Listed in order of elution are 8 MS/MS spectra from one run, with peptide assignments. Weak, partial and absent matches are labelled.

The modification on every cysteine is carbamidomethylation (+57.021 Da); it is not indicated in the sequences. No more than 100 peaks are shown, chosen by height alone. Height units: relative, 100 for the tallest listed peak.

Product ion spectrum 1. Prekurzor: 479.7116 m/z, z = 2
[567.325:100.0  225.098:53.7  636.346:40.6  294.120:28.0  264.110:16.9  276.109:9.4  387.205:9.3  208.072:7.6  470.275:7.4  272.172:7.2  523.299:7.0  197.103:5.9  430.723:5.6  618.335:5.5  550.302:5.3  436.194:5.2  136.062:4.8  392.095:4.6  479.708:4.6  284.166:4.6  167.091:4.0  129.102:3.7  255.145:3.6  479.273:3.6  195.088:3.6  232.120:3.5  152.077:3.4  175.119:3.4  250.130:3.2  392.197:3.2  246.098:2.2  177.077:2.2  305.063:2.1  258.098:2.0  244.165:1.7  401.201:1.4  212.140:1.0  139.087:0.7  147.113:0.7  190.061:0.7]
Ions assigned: y5 at 567.325 | b2 at 225.098 | y6-H3PO4 at 636.346 | b3-H3PO4 at 294.120 | y7-H3PO4^2+ at 387.205 | y4 at 470.275 | y2 at 272.172 | a2 at 197.103 | prec-H3PO4^2+ at 430.723 | y5-NH3 at 550.302 | y7^2+ at 436.194 | b3 at 392.095 | prec^2+ at 479.708 | y5^2+ at 284.166 | y2-NH3 at 255.145 | y1 at 175.119 | internal HS[+79.9663] at 305.063
Hits:
- SHS[+79.9663]PPTPR: confident
Mods: phosphorylation on S3
Molecular formula: C37H60N13O15P
Calculated mass: 957.4069 Da
Precursor mass error: +1.8 ppm
Bonds covered: 6 of 7
Protein: tRNA (guanine(26)-N(2))-dimethyltransferase (TRMT1, Q9NXH9)
Position in protein: 623-630

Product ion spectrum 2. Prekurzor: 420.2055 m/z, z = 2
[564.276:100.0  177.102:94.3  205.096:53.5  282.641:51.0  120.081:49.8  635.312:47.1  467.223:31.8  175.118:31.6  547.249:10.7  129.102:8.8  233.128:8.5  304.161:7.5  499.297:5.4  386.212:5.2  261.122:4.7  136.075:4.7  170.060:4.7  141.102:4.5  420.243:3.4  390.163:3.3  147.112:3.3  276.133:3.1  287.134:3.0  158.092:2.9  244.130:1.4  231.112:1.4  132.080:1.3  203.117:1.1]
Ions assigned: y4 at 564.276 | a2 at 177.102 | b2 at 205.096 | y4^2+ at 282.641 | immonium F at 120.081 | y5 at 635.312 | y3 at 467.223 | y1 at 175.118 | y4-NH3 at 547.249 | internal PY-CO at 233.128 | y2 at 304.161 | internal PY at 261.122 | immonium Y at 136.075 | internal PYE at 390.163 | b3 at 276.133 | y2-NH3 at 287.134 | y1-NH3 at 158.092
Hits:
- GFAPYER: confident
Mods: none
Molecular formula: C39H54N10O11
Calculated mass: 838.3974 Da
Precursor mass error: -1.1 ppm
Bonds covered: 5 of 6
Protein: Large ribosomal subunit protein eL36 (RPL36, Q9Y3U8)
Position in protein: 49-55

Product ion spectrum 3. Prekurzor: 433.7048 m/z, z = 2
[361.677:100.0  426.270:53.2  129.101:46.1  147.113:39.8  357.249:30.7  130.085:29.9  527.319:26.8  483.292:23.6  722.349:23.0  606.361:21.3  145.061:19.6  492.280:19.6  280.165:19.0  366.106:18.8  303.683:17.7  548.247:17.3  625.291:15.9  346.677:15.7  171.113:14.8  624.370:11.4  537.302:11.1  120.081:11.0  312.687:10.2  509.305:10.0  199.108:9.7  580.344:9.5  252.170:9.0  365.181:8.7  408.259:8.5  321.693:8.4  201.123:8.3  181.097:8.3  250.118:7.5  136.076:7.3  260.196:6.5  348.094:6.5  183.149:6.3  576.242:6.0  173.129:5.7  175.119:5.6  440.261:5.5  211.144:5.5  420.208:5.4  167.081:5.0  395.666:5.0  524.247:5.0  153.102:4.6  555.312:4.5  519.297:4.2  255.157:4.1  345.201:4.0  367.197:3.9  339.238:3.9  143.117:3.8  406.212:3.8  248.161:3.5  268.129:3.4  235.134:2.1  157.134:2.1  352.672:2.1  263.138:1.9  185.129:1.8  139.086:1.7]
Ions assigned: y6^2+ at 361.677 | y1-H2O at 129.101 | y1 at 147.113 | y3 at 357.249 | y1-NH3 at 130.085 | y5-H3PO4 at 527.319 | y6 at 722.349 | b2 at 145.061 | internal PS[+79.9663]T at 366.106 | y5 at 625.291 | y6-H3PO4 at 624.370 | y6-H3PO4^2+ at 312.687 | y2 at 260.196 | internal PS[+79.9663]T-H2O at 348.094 | internal PS[+79.9663]TPL at 576.242 | y3-H2O at 339.238 | y6-H2O^2+ at 352.672
Hits:
- SGPS[+79.9663]TPLK: possible
- SGPST[+79.9663]PLK: possible
The site of the modification is ambiguous.
Protein: C2 domain-containing protein 5 (C2CD5, Q86YS7)
Position in protein: 281-288

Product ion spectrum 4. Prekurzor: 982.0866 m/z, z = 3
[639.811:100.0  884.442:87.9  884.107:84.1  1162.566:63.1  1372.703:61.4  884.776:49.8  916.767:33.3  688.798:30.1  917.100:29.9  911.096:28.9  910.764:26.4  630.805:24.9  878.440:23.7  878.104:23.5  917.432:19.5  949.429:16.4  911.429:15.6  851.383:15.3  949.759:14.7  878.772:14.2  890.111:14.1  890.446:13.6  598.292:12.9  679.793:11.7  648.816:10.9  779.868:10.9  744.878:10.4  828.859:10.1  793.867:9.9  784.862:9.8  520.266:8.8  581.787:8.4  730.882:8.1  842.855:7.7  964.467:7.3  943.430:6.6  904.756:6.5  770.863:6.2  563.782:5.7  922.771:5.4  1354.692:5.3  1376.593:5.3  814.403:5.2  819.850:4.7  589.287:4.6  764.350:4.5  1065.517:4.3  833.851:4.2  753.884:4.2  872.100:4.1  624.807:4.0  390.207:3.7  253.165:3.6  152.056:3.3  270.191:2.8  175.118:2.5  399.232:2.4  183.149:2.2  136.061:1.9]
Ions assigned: y11 at 1162.566 | y13 at 1372.703 | prec-H3PO4^3+ at 949.429 | y8 at 851.383 | prec-H3PO4^3+ isotope at 949.759 | b9-H3PO4^2+ at 520.266 | y11^2+ at 581.787 | b14-H3PO4^2+ at 842.855 | y9 at 964.467 | b10-H3PO4^2+ at 563.782 | y13-H2O at 1354.692 | b7 at 814.403 | y7 at 764.350 | y10 at 1065.517 | y3 at 390.207 | b2-NH3 at 253.165 | b2 at 270.191 | y1 at 175.118 | b3 at 399.232
Hits:
- LREQGTES[+79.9663]RSS[+79.9663]T[+79.9663]PLPTISSSAENTR: unlikely
- LREQGTESRS[+79.9663]S[+79.9663]T[+79.9663]PLPTISSSAENTR: unlikely
- LREQGTES[+79.9663]RS[+79.9663]ST[+79.9663]PLPTISSSAENTR: unlikely
- LREQGTES[+79.9663]RS[+79.9663]S[+79.9663]TPLPTISSSAENTR: unlikely
The site of the modification is ambiguous.
Protein: Lamina-associated polypeptide 2, isoform alpha (TMPO, P42166)
Position in protein: 149-173

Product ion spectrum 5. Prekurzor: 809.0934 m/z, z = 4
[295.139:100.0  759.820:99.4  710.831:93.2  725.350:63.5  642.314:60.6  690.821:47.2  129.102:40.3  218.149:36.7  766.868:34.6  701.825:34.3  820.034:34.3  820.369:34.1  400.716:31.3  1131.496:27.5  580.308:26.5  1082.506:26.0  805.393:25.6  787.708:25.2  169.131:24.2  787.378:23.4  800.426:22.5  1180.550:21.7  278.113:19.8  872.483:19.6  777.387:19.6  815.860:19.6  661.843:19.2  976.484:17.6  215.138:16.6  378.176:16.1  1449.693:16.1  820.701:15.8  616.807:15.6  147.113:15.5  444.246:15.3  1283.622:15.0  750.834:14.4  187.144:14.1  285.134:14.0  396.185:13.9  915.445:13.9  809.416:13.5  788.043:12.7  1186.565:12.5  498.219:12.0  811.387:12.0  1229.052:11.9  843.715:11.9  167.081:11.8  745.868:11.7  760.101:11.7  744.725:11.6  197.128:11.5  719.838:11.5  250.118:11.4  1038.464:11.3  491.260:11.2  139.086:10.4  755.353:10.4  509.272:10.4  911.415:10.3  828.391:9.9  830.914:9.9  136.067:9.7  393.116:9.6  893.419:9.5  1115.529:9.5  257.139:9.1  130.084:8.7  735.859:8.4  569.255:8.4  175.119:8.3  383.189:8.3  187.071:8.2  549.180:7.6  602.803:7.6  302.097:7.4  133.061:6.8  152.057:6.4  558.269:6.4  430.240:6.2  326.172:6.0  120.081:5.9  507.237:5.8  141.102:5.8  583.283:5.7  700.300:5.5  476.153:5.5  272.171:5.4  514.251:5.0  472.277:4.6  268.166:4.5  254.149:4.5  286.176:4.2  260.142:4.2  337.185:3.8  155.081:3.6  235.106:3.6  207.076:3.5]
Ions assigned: b3-H3PO4 at 295.139 | y14-H3PO4^2+ at 725.350 | y12^2+ at 642.314 | y1-H2O at 129.102 | y2 at 218.149 | y7^2+ at 400.716 | y21-H3PO4^2+ at 1131.496 | b6-H3PO4 at 580.308 | y7 at 800.426 | y15-H3PO4^2+ at 815.860 | y14-H3PO4 at 1449.693 | y1 at 147.113 | y4 at 444.246 | y12 at 1283.622 | b4-H3PO4 at 396.185 | y8 at 915.445 | y11 at 1186.565 | internal PVGED at 498.219 | b2-H3PO4 at 167.081 | y19-H3PO4^2+ at 1038.464 | b5-H3PO4 at 509.272 | b3 at 393.116 | y10 at 1115.529 | y1-NH3 at 130.084 | internal PVGEDA at 569.255 | internal PVGE at 383.189 | internal GED at 302.097 | y10^2+ at 558.269 | b4-H2O at 476.153 | internal APV at 268.166 | internal PVG at 254.149 | internal TLA at 286.176
Hits:
- S[+79.9663]PQTLAPVGEDAMKT[+79.9663]PS[+79.9663]PAAEDAREPEAK: confident
Mods: phosphorylation on S1, phosphorylation on T15 and phosphorylation on S17
Molecular formula: C126H208N35O56P3S
Calculated mass: 3232.3438 Da
Precursor mass error: +0.2 ppm
Bonds covered: 9 of 28
Protein: Symplekin (SYMPK, Q92797)
Position in protein: 1243-1271

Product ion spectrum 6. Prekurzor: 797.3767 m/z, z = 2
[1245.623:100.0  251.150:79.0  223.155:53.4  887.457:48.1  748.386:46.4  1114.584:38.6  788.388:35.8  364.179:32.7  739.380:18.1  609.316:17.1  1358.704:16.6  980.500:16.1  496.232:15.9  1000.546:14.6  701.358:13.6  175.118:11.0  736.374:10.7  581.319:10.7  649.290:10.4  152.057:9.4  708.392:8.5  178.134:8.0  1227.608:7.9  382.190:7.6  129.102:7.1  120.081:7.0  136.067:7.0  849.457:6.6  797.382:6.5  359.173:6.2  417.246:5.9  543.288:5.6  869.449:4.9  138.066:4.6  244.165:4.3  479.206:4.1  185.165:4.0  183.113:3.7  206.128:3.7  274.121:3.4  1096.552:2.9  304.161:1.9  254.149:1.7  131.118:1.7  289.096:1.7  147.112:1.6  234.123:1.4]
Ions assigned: y12-H3PO4 at 1245.623 | b2 at 251.150 | a2 at 223.155 | y9-H3PO4 at 887.457 | prec-H3PO4^2+ at 748.386 | y11-H3PO4 at 1114.584 | y8-H3PO4 at 788.388 | b3-H2O at 364.179 | b5 at 609.316 | y13-H3PO4 at 1358.704 | b4 at 496.232 | y10-H3PO4 at 1000.546 | y7-H3PO4 at 701.358 | y1 at 175.118 | a5 at 581.319 | b6 at 708.392 | b3 at 382.190 | internal LMN at 359.173 | y3 at 417.246 | y5-H3PO4 at 543.288 | b4-NH3 at 479.206 | y2 at 304.161
Hits:
- HLMNIVSSAGS[+79.9663]LER: likely
- HLMNIVSS[+79.9663]AGSLER: unlikely
The site of the modification is ambiguous.
Protein: Dedicator of cytokinesis protein 7 (DOCK7, Q96N67)
Position in protein: 404-417

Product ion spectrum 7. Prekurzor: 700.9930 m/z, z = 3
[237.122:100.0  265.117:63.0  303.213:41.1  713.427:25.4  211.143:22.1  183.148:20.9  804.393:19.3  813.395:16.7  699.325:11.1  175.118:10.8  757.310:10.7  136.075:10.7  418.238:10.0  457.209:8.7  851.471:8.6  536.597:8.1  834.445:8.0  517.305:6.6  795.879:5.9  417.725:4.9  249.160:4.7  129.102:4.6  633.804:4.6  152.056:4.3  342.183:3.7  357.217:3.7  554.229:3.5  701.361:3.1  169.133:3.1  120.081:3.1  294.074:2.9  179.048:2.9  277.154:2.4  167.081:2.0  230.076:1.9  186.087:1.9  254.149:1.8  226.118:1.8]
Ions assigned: a2 at 237.122 | b2 at 265.117 | y2 at 303.213 | y6 at 713.427 | internal IP at 211.143 | internal IP-CO at 183.148 | y15-H3PO4^2+ at 813.395 | y1 at 175.118 | y13^2+ at 757.310 | immonium Y at 136.075 | y3 at 418.238 | internal PLMD at 457.209 | y4 at 517.305 | internal YI-CO at 249.160 | internal PLM at 342.183 | y6^2+ at 357.217 | internal YI at 277.154 | internal DN at 230.076 | internal NA at 186.087
Hits:
- TYIPLMDNADSS[+79.9663]PVVDKR: likely
- TYIPLMDNADS[+79.9663]SPVVDKR: unlikely
The site of the modification is ambiguous.
Protein: Kinectin (KTN1, Q86UP2)
Position in protein: 232-249

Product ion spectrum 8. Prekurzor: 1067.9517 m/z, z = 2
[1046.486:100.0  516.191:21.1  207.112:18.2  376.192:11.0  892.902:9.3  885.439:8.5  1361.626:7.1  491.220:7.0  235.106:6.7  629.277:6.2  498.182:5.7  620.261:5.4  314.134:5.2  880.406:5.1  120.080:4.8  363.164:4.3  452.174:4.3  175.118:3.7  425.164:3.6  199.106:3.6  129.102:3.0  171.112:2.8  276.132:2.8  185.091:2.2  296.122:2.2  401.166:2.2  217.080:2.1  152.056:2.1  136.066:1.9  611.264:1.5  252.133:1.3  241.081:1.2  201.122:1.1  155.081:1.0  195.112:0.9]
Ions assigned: y9-H3PO4 at 1046.486 | internal PTDSD at 516.191 | a2 at 207.112 | y3 at 376.192 | y12-H3PO4 at 1361.626 | y4 at 491.220 | b2 at 235.106 | y10^2+ at 629.277 | y5 at 620.261 | internal PTD at 314.134 | y7 at 880.406 | immonium F at 120.080 | b3 at 363.164 | y1 at 175.118 | internal PT at 199.106 | internal PT-CO at 171.112 | internal FQ at 276.132 | internal PTD-H2O at 296.122 | internal PTDS at 401.166 | internal TD at 217.080
Hits:
- SFQPTDSDIPS[+79.9663]FLEDSNR: probable
Mods: phosphorylation on S11
Molecular formula: C88H132N23O37P
Calculated mass: 2133.8892 Da
Precursor mass error: -0.2 ppm
Bonds covered: 8 of 17
Protein: Transmembrane protein 94 (TMEM94, Q12767)
Position in protein: 931-948

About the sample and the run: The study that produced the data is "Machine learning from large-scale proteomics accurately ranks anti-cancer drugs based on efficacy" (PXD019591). The material is from Homo sapiens. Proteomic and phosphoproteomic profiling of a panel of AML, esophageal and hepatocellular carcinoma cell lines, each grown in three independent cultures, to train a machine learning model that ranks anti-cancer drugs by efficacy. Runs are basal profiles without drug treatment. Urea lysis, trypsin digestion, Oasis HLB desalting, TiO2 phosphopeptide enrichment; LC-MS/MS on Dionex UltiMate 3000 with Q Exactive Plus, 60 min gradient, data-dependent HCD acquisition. Experimental condition: material: cancer cell line. Digestion: trypsin. What were the spectra measured on? Q Exactive Plus.